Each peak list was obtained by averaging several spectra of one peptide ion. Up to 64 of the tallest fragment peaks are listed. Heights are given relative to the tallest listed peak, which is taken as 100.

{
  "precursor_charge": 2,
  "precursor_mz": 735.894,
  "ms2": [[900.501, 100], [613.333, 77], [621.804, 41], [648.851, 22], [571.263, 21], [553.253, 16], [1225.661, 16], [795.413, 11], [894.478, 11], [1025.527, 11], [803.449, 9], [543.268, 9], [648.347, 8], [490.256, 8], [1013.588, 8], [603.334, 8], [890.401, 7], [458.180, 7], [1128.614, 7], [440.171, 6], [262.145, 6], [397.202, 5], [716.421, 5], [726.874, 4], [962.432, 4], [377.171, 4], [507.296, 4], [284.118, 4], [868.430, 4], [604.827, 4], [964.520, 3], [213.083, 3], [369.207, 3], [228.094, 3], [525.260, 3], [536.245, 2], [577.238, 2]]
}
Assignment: SSAPDLPSLLLDSR 0.99
Molecular formula: C63H107N17O23; Share of listed intensity explained: 77%; Order taken from the database: S13-R14
Peak identities: 213.083 = int PD, 228.094 = b3-H2O, 262.145 = y2, 284.118 = int APD, 377.171 = y3, 397.202 = int APDL, 440.171 = b5-H2O, 458.180 = b5, 490.256 = y4, 507.296 = y9 2+, 543.268 = a6, 553.253 = b6-H2O, 571.263 = b6, 603.334 = y5, 604.827 = y11-NH3 2+, 613.333 = y11 2+, 648.851 = y12 2+, 716.421 = y6, 726.874 = precursor-H2O 2+, 803.449 = y7, 868.430 = b9, 900.501 = y8, 1013.588 = y9, 1128.614 = y10, 1225.661 = y11

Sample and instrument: The sample originates from Zea mays. Dissociation method: CID.